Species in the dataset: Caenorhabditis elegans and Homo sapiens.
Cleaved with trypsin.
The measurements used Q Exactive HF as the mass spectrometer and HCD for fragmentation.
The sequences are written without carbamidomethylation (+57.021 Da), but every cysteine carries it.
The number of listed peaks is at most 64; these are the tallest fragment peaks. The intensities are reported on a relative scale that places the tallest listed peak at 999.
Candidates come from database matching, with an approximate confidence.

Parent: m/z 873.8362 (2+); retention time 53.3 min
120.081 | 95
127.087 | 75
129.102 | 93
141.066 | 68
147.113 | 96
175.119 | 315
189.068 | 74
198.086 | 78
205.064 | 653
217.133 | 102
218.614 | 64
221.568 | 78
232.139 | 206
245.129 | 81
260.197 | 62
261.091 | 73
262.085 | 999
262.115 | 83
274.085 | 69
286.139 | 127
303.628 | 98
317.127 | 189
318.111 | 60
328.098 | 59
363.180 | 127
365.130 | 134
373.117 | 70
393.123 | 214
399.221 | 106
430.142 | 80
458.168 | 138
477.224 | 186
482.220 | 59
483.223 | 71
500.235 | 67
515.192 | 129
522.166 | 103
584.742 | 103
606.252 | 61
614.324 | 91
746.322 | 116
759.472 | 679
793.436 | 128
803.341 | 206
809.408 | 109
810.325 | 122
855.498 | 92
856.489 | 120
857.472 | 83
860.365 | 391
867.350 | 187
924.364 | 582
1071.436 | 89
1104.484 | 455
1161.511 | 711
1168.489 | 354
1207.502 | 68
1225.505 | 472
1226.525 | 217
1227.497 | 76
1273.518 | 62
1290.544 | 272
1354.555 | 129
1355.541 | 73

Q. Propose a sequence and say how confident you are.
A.
  M[Oxidation]GGMEGPFGGGM[Oxidation]ENMGR 98%

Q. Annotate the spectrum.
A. 120.08 = imm F | 141.07 = b(2)-CH4SO | 175.12 = y(1) | 189.07 = int. GM | 198.09 = b(3)-CH4SO | 205.06 = b(2) | 217.13 = int. PF-CO | 232.14 = y(2) | 245.13 = int. PF | 261.09 = int. ME | 262.09 = b(3) | 318.11 = int. GME | 363.18 = y(3) | 365.13 = a(4) | 393.12 = b(4) | 458.17 = b(5)-CH4SO | 477.22 = y(4) | 515.19 = b(6)-CH4SO | 522.17 = b(5) | 584.74 = y(11)++ | 746.32 = y(7)-CH4SO | 803.34 = y(8)-CH4SO | 810.33 = y(7) | 860.37 = y(9)-CH4SO | 867.35 = y(8) | 924.36 = y(9) | 1071.44 = y(10) | 1104.48 = y(11)-CH4SO | 1161.51 = y(12)-CH4SO | 1168.49 = y(11) | 1207.50 = y(12)-H2O | 1225.51 = y(12) | 1290.54 = y(13)-CH4SO | 1354.56 = y(13)

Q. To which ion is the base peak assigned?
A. The identity of the m/z 262.085 peak is b(3): the first 3 residues (MGG), charge 1+.

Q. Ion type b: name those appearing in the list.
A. b2, b3, b4 and b5.